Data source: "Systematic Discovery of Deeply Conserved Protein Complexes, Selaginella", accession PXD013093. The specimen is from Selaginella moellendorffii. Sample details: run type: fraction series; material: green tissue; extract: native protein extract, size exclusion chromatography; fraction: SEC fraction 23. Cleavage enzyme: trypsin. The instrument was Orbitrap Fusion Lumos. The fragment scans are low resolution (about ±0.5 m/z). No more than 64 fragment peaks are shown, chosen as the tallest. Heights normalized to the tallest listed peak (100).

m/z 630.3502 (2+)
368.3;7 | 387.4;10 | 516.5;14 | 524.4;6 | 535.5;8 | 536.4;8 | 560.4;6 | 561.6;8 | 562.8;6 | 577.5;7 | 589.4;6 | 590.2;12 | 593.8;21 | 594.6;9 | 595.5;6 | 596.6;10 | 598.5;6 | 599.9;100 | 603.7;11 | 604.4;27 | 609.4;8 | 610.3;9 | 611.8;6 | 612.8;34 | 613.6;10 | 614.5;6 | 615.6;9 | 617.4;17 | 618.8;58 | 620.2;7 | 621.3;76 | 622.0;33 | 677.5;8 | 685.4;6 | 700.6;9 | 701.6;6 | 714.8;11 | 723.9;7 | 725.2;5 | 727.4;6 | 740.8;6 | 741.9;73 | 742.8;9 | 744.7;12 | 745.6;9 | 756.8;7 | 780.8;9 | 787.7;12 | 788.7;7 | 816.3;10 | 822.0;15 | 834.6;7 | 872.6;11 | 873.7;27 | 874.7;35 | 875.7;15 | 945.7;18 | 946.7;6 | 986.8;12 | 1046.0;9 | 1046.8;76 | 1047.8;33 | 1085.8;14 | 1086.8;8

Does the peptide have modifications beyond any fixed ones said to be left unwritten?
None to report.

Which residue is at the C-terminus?
Arginine (R).

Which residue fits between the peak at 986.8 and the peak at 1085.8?
Measured gap 99.0 versus residue mass 99.1: a match to valine (V).

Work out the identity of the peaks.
{"y3": 387.4, "y4": 516.5, "y6": 700.6, "y7": 787.7, "y8": 874.7, "y9": 945.7, "y10": 1046.8, "b6": 560.4, "b8": 744.7, "b9": 873.7, "b10": 986.8, "b11": 1085.8, "p-H2O++": 621.3, "y7 isotope": 788.7, "y8 isotope": 875.7, "y9 isotope": 946.7, "y10 isotope": 1047.8, "b11 isotope": 1086.8}

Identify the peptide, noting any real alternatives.
NVTASSALELVR
Match probability: 0.99

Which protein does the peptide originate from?
2-oxoadipate dioxygenase/decarboxylase (SELMODRAFT_90433, D8RCT7), residues 20 to 31 (shared; other genes: 1).